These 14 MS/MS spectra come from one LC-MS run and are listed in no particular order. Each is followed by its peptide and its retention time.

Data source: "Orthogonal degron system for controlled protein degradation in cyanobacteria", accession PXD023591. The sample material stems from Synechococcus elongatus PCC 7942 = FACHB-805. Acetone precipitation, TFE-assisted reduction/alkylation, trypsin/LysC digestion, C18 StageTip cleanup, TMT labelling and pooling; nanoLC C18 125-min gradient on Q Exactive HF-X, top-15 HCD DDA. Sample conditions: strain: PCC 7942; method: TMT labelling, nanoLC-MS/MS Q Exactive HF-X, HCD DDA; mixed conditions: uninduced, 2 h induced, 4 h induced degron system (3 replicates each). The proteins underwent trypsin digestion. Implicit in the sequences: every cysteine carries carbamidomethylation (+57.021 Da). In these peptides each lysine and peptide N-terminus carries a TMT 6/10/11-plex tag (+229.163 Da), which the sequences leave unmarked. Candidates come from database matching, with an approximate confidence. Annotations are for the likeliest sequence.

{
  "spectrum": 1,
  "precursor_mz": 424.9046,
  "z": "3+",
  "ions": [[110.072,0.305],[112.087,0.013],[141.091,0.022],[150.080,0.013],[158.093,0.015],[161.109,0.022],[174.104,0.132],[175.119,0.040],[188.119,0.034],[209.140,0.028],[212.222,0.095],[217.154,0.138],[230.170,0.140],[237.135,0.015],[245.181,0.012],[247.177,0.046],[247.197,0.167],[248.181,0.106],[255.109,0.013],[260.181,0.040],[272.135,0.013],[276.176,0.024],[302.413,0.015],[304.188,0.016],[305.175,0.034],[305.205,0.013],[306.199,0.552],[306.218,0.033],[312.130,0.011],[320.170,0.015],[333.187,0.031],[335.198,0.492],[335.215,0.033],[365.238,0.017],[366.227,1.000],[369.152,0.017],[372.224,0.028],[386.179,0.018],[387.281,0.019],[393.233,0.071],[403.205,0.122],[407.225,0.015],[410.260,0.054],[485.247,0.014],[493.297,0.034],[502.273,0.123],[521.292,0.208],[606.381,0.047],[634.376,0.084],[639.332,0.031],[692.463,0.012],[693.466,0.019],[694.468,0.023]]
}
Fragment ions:
y1	175.119
y4	403.205
y5	502.273
y6	639.332
y6++	320.170
b1	393.233
b2	521.292
b3	634.376
y1-NH3	158.093
y2-NH3	272.135
y4-NH3	386.179
y5-NH3	485.247
a1	365.238
a2	493.297
a3	606.381
immonium H	110.072
immonium R-NH3	112.087
tag ion	230.170
Suggested sequence: YQIHVGGNR (99%)
Eluted at 22.2 min

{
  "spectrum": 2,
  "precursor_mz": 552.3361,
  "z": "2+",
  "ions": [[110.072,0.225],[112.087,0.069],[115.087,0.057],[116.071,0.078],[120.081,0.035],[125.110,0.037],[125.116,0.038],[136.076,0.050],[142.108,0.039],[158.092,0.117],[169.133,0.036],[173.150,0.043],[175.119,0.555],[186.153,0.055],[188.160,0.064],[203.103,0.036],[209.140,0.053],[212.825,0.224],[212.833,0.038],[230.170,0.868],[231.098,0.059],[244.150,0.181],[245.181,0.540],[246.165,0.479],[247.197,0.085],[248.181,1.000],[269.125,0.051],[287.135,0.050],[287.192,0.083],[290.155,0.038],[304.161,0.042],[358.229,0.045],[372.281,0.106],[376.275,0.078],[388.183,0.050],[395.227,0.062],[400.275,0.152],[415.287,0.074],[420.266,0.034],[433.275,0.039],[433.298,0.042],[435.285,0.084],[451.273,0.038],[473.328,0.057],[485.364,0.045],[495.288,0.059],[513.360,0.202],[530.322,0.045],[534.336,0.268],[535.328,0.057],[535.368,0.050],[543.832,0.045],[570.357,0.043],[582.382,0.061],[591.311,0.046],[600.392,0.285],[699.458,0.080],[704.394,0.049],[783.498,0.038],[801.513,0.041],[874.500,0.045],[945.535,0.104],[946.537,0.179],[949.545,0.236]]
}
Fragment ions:
y1	175.119
y2	304.161
y5	591.311
y6	704.394
b1	287.192
b2	400.275
b3	513.360
b4	600.392
b5	699.458
y1-NH3	158.092
y2-NH3	287.135
y3-NH3	388.183
b4-H2O	582.382
a2	372.281
a3	485.364
immonium R-NH3	112.087
tag ion	230.170
Suggested sequence: GLISVTER (99%)
Eluted at 39.6 min

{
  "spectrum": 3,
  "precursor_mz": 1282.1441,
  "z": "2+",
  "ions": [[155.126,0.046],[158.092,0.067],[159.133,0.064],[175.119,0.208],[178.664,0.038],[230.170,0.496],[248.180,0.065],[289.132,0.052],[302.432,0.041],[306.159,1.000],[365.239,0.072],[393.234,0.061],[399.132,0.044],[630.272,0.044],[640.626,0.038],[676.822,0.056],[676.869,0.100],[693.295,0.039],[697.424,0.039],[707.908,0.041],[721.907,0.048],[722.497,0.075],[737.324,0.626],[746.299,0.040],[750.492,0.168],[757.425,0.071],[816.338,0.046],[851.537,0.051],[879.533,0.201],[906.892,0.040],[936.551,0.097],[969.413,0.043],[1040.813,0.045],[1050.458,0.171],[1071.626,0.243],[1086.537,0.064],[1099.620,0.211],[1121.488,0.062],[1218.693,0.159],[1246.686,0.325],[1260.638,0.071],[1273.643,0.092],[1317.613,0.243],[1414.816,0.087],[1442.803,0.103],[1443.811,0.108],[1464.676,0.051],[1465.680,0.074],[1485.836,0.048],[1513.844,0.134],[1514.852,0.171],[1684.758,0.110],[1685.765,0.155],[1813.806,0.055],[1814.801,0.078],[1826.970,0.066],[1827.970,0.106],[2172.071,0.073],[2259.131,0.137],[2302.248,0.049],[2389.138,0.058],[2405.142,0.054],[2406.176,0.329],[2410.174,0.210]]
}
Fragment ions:
y1	175.119
y2	306.159
y6	737.324
y9	1050.458
y10	1121.488
y12	1317.613
y13	1464.676
y15	1684.758
y16	1813.806
b1	393.234
b2	750.492
b3	879.533
b4	936.551
b5	1099.620
b6	1246.686
b8	1442.803
b9	1513.844
b9++	757.425
b12	1826.970
y1-NH3	158.092
y2-NH3	289.132
a1	365.239
a2	722.497
a3	851.537
a5	1071.626
a6	1218.693
a8	1414.816
precursor-NH3++	1273.643
PTDTSQ internal	630.272
tag ion	230.170
b8 13C	1443.811
y13 13C	1465.680
b9 13C	1514.852
y15 13C	1685.765
y16 13C	1814.801
b12 13C	1827.970
Suggested sequence: YKEGYFPVAPTDTSQDMR (99%)
Eluted at 54.3 min

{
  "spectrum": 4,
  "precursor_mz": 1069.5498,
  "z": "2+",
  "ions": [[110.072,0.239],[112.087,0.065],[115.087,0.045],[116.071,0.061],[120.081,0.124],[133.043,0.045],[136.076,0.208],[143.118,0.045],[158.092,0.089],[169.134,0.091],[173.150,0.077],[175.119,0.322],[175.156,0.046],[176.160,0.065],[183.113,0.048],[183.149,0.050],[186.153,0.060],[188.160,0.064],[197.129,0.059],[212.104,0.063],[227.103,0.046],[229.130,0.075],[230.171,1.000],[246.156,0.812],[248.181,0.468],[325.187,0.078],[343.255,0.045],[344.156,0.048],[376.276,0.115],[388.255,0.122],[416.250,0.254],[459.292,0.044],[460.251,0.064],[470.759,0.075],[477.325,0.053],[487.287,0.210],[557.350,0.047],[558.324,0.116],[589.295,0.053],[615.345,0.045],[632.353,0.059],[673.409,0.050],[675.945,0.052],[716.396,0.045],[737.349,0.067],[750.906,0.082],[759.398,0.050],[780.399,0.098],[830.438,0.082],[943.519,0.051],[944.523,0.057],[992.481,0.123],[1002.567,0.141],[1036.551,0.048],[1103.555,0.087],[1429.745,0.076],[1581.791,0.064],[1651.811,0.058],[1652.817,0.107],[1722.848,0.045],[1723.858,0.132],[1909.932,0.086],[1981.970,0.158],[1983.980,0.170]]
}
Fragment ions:
y1	175.119
y2	246.156
y4	460.251
y5	589.295
y7	759.398
y15	1651.811
y16	1722.848
b1	416.250
b2	487.287
b3	558.324
b4	615.345
b5	716.396
b6	830.438
b7	943.519
b8	1103.555
y1-NH3	158.092
y2-NH3	229.130
y3-NH3	344.156
a1	388.255
a2	459.292
immonium R-NH3	112.087
immonium C(cam)	133.043
immonium Y	136.076
tag ion	230.171
b7 13C	944.523
y15 13C	1652.817
Suggested sequence: WAAGTNLCYLGLEVDAR (99%)
Eluted at 83.2 min

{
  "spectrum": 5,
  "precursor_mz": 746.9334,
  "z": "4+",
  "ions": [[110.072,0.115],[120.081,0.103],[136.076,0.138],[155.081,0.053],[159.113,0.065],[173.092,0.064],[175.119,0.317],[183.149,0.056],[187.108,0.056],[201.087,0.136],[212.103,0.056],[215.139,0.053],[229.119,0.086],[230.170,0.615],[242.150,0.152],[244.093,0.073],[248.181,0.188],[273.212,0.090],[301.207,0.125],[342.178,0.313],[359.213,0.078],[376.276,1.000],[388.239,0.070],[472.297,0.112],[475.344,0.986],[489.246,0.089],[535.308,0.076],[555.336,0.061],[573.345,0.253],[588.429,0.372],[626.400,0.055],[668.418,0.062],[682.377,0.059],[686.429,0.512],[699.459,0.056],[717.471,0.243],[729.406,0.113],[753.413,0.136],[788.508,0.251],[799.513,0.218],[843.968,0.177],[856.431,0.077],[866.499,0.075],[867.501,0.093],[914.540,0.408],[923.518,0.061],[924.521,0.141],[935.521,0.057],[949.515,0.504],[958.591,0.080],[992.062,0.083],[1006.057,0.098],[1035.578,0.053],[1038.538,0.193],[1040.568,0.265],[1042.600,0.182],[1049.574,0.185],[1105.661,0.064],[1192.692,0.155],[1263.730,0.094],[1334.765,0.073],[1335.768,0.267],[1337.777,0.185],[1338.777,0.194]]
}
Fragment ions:
y1	376.276
y2	475.344
y3	588.429
y4	717.471
y5	788.508
y17+++	729.406
b1	359.213
b2	472.297
b3	573.345
b4	686.429
b5	799.513
b6	914.540
b7	1042.600
b12++	843.968
b14++	949.515
b15++	1006.057
b16++	1049.574
y4-H2O	699.459
b3-H2O	555.336
b4-H2O	668.418
b16-H2O++	1040.568
SV-CO internal	159.113
AE-CO internal	173.092
SV internal	187.108
AE internal	201.087
PN internal	212.103
LT internal	215.139
LD internal	229.119
DQ internal	244.093
immonium Y	136.076
tag ion	230.170
Suggested sequence: ELTLLDQPYIRDPNISVAELVK (99%)
Likely co-fragmented peptide: ASFFAIGPLLAR (2+), giving y1 175.119, b2 388.239, b3 535.308, y6 626.400, b4 682.377, b5 753.413, b6 866.499, b7 923.518
Eluted at 87.8 min

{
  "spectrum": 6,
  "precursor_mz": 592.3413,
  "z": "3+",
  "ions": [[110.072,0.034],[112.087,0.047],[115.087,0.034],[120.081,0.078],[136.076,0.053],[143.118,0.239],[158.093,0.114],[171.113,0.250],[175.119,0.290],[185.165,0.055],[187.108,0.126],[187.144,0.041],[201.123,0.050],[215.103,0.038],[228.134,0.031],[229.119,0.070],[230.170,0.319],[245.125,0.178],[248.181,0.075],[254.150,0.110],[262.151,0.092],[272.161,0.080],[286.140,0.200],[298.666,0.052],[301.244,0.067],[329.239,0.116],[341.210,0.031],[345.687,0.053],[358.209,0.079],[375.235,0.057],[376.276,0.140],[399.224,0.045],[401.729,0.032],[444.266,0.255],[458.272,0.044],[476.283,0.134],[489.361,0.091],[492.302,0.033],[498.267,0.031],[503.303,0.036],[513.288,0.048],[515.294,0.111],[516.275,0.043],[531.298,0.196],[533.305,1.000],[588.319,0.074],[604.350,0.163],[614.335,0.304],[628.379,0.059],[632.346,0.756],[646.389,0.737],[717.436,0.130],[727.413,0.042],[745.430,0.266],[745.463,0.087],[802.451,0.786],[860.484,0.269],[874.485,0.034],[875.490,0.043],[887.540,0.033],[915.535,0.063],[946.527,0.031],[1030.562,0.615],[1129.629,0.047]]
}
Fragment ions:
y1	175.119
y2	262.151
y3	375.235
y4	476.283
y5	533.305
y6	646.389
y7	745.463
y8	860.484
b1	329.239
b2	444.266
b3	531.298
b4	632.346
b5	745.430
b6	802.451
b7	915.535
b8	1030.562
b9	1129.629
y1-NH3	158.093
y2-NH3	245.125
y3-NH3	358.209
y4-H2O	458.272
y5-H2O	515.294
y5-NH3	516.275
y6-H2O	628.379
b3-H2O	513.288
b4-H2O	614.335
b5-H2O	727.413
a1	301.244
a3	503.303
a4	604.350
a5	717.436
a7	887.540
LG-CO internal	143.118
LG internal	171.113
DV-CO internal	187.108
LS internal	201.123
DV internal	215.103
LD internal	229.119
TLG-H2O internal	254.150
TLG internal	272.161
GLD internal	286.140
LGLD internal	399.224
immonium R-NH3	112.087
tag ion	230.170
Suggested sequence: VDSTLGLDVIGTLSR (99%)
Eluted at 88.6 min

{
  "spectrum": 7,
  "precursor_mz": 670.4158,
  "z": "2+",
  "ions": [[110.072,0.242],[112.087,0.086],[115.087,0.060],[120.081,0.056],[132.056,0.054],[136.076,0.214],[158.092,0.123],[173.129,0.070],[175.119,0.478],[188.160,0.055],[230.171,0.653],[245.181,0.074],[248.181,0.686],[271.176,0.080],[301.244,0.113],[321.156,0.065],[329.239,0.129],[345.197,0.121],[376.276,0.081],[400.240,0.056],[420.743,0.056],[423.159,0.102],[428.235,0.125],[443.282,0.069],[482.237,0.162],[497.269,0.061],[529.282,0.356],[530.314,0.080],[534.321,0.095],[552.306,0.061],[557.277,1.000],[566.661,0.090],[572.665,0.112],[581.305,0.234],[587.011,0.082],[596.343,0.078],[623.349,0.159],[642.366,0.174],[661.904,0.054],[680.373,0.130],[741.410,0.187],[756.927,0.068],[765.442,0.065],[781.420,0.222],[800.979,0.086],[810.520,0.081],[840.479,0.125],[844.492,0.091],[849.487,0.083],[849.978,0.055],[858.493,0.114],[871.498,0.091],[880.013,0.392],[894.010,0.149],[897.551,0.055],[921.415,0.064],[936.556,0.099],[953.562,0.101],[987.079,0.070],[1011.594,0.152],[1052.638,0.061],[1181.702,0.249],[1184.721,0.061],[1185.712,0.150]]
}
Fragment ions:
y1	175.119
y7	810.520
y8	897.551
y9	1011.594
b1	329.239
b2	443.282
b3	530.314
b5	741.410
b6	840.479
b7	953.562
b8	1052.638
y1-NH3	158.092
y2-NH3	271.176
a1	301.244
precursor-NH3++	661.904
immonium R-NH3	112.087
tag ion	230.171
Suggested sequence: VNSPNVLVLR (99%)
Eluted at 53.2 min

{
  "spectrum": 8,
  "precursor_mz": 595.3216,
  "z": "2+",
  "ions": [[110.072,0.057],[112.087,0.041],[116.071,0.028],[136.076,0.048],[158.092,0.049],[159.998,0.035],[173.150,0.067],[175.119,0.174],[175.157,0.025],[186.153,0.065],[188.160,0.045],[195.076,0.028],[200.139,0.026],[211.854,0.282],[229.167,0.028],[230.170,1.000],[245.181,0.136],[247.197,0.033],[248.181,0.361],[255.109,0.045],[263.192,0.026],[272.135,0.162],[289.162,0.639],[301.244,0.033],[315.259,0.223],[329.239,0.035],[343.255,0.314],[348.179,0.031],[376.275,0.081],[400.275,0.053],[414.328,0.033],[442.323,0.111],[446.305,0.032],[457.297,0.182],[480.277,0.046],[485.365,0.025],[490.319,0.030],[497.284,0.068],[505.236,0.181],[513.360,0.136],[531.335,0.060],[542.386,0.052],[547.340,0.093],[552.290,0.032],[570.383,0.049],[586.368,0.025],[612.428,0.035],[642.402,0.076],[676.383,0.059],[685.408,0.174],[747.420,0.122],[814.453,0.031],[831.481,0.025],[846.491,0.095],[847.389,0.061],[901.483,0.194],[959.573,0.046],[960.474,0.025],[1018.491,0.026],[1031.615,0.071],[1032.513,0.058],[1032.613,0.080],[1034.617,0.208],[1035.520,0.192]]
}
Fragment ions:
y1	175.119
y2	289.162
y4	505.236
y7	847.389
b1	343.255
b2	457.297
b3	570.383
b4	685.408
b6	901.483
y1-NH3	158.092
y2-NH3	272.135
a1	315.259
a3	542.386
immonium R-NH3	112.087
tag ion	230.170
Suggested sequence: INIDTDNR (99%)
Likely co-fragmented peptide: LVAEGNK (2+), giving y1 376.275, b2 442.323, y2 490.319, b3 513.360, y3 547.340, b4 642.402, y4 676.383, y5 747.420, y6 846.491
Eluted at 34.0 min

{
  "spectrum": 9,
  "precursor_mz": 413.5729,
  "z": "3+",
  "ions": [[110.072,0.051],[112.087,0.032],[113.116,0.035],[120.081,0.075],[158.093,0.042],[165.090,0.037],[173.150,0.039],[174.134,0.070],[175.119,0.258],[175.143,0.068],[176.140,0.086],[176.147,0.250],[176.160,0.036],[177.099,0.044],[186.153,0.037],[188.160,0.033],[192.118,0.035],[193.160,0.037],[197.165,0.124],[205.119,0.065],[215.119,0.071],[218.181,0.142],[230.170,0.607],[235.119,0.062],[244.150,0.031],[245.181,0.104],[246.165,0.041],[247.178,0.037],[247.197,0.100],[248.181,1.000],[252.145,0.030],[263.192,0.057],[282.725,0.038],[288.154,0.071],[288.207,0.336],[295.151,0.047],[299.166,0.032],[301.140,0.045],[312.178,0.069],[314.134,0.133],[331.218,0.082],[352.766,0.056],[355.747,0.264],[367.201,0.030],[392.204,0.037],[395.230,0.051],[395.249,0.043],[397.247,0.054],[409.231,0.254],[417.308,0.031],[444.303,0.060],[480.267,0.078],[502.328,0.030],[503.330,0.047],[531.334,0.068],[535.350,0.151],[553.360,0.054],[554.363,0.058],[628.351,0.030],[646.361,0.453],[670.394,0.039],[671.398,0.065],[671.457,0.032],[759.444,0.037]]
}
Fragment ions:
y1	175.119
y2	312.178
y3	409.231
y3++	205.119
y4	480.267
b1	331.218
b2	444.303
b3	531.334
b4	646.361
b5	759.444
y1-NH3	158.093
y2-NH3	295.151
y3-NH3	392.204
b4-H2O	628.351
immonium H	110.072
immonium R-NH3	112.087
tag ion	230.170
Suggested sequence: TLSDLAPHR (99%)
Eluted at 32.6 min

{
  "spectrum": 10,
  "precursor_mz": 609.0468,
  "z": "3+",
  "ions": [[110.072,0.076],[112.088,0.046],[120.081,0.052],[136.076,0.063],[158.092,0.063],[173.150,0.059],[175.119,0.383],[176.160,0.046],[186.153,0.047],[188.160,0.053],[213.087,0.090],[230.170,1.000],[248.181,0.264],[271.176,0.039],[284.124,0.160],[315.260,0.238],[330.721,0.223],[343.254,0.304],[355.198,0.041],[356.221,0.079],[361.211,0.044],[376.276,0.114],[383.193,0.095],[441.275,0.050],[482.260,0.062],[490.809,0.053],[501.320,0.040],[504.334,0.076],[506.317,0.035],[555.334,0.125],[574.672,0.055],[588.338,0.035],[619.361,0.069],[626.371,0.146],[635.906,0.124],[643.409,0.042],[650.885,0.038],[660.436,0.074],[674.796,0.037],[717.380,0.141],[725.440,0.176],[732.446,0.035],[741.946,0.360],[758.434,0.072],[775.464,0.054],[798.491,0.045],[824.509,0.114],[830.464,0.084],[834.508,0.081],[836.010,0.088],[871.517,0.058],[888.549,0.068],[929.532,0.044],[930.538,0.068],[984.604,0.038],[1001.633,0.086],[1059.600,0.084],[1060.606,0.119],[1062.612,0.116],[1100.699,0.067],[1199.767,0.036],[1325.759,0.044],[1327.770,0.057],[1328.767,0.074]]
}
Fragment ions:
y1	175.119
y3	660.436
y3++	330.721
y4	775.464
y5	888.549
y6	1001.633
y6++	501.320
y7	1100.699
y8	1199.767
y9++	635.906
y11++	741.946
b1	343.254
b3	555.334
b4	626.371
b5	725.440
b6	824.509
y1-NH3	158.092
y3-NH3	643.409
y4-NH3	758.434
y5-NH3	871.517
y6-NH3	984.604
a1	315.260
PD internal	213.087
PDA internal	284.124
PDAV internal	383.193
VIID internal	441.275
PDAVV internal	482.260
immonium R-NH3	112.088
tag ion	230.170
Suggested sequence: LPDAVVIIDQKR (99%)
Likely co-fragmented peptide: MQVEIVLR (2+), giving b3 588.338, b4 717.380, b5 830.464, b6 929.532
Eluted at 63.4 min

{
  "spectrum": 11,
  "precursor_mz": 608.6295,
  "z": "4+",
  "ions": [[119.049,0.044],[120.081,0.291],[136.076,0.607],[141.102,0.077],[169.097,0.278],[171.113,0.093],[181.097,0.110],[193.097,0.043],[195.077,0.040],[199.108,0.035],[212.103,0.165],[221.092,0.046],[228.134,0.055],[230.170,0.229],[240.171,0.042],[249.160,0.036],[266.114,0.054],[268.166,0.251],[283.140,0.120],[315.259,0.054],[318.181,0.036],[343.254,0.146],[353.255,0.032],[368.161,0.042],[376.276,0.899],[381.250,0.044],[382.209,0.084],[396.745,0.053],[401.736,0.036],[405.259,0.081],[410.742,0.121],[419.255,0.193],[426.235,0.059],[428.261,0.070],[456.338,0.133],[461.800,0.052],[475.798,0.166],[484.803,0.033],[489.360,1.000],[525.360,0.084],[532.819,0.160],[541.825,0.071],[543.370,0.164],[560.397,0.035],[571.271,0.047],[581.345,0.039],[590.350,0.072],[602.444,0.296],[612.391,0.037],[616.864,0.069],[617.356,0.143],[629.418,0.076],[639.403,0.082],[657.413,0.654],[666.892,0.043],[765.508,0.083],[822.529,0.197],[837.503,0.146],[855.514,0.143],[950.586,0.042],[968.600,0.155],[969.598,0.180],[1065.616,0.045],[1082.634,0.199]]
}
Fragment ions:
y1	376.276
y2	489.360
y3	602.444
y4	765.508
y5	822.529
y6	969.598
b1	343.254
b2	456.338
b3	543.370
b4	657.413
b6	855.514
b7	968.600
b8	1082.634
b3-H2O	525.360
b4-H2O	639.403
b6-H2O	837.503
b7-H2O	950.586
b8-NH3	1065.616
a1	315.259
a4	629.418
PA-CO internal	141.102
PA internal	169.097
AV internal	171.113
PT-H2O internal	181.097
GY-CO internal	193.097
PT internal	199.108
NP internal	212.103
GY internal	221.092
LN internal	228.134
PAV internal	268.166
NPA internal	283.140
IFG internal	318.181
FGY internal	368.161
PAVI internal	381.250
NPAV internal	382.209
NPTL internal	426.235
immonium F	120.081
immonium Y	136.076
tag ion	230.170
Suggested sequence: IISNPTLNPAVIFGYLLK (90%)
Eluted at 118.2 min

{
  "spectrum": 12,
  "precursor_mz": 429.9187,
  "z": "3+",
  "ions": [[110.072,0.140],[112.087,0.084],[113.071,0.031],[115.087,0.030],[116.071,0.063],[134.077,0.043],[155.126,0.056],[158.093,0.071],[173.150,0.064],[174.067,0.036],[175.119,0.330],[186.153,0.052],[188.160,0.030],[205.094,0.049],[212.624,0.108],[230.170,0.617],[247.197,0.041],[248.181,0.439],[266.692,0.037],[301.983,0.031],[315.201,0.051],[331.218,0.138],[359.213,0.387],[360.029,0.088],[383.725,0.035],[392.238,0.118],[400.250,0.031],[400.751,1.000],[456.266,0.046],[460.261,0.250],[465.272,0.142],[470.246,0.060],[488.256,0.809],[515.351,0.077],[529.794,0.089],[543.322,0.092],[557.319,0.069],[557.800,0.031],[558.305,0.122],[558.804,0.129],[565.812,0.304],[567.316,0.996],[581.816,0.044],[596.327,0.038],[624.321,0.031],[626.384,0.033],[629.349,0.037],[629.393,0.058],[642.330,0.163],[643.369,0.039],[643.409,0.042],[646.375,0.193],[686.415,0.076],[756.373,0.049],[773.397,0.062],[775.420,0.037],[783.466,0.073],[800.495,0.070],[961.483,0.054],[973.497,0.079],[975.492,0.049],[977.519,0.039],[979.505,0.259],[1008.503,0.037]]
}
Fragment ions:
y1	175.119
y2++	266.692
y5	800.495
y5++	400.751
y6++	465.272
b1	359.213
b2	488.256
b4	642.330
b5	756.373
b6++	557.319
y1-NH3	158.093
y2-NH3	515.351
y3-NH3	629.393
y3-NH3++	315.201
y4-NH3	686.415
y5-NH3	783.466
y5-NH3++	392.238
y6-H2O++	456.266
b2-H2O	470.246
b4-H2O	624.321
a1	331.218
a2	460.261
PGNK internal	626.384
immonium R-NH3	112.087
tag ion	230.170
Suggested sequence: EEPGNKR (99%)
Eluted at 15.1 min

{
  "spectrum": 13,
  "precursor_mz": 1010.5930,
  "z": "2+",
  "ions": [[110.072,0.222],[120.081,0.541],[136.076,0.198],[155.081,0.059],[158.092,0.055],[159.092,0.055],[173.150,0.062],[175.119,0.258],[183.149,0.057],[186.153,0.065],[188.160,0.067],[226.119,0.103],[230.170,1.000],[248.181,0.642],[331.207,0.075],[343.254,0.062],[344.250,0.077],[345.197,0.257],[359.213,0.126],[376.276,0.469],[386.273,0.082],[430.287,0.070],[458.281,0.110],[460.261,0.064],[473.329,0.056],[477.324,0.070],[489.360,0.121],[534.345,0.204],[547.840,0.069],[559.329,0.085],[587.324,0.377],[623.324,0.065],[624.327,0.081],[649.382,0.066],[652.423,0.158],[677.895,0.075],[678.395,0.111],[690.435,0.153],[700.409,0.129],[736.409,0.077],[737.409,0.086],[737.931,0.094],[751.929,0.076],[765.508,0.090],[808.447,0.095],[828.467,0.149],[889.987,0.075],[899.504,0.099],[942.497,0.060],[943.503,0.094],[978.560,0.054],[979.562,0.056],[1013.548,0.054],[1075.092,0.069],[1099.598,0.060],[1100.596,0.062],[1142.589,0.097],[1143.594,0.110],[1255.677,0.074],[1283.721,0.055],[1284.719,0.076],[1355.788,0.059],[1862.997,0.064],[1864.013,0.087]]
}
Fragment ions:
y1	376.276
y2	489.360
y3	652.423
y4	765.508
b1	345.197
b2	458.281
b3	587.324
b4	700.409
b5	828.467
b6	899.504
b7	1013.548
b8	1142.589
b9	1255.677
a2	430.287
a3	559.329
immonium Y	136.076
tag ion	230.170
b8 13C	1143.594
Suggested sequence: DIEIQANEILYIK (99%)
Likely co-fragmented peptide: ETYLALGVPGASVAEGVR (2+), giving y1 175.119, y3 331.207, b2 460.261, b3 623.324, b4 736.409, y10 942.497
Eluted at 84.6 min

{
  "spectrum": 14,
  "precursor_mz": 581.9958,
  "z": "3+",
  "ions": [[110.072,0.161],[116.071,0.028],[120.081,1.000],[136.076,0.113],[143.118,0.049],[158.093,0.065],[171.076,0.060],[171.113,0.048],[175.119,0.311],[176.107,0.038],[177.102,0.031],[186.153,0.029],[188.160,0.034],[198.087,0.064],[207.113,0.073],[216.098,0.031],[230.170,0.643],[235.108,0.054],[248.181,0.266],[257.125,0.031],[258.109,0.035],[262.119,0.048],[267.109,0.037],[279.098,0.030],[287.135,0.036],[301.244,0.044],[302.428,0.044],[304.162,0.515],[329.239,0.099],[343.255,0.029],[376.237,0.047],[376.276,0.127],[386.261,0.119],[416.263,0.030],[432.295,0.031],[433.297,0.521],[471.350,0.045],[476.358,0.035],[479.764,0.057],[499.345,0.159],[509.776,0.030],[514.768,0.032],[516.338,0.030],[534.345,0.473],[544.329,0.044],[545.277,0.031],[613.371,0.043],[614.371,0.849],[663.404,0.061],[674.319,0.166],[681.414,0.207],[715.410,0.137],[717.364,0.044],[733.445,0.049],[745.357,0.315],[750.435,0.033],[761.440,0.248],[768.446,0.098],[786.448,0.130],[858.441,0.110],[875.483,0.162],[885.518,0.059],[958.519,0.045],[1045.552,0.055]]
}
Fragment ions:
y1	376.276
y2	433.297
y3	534.345
y4	681.414
y5	768.446
b1	329.239
b2	386.261
b3	499.345
b4	614.371
b5	761.440
b6	875.483
y3-H2O	516.338
y4-H2O	663.404
y5-H2O	750.435
b7-H2O	958.519
b8-H2O	1045.552
a1	301.244
a3	471.350
a5	733.445
GL-CO internal	143.118
GL internal	171.113
NT-H2O internal	198.087
SF-CO internal	207.113
NT internal	216.098
SF internal	235.108
FN internal	262.119
immonium F	120.081
tag ion	230.170
Suggested sequence: VGLDFNTSFTGK (99%)
Eluted at 72.0 min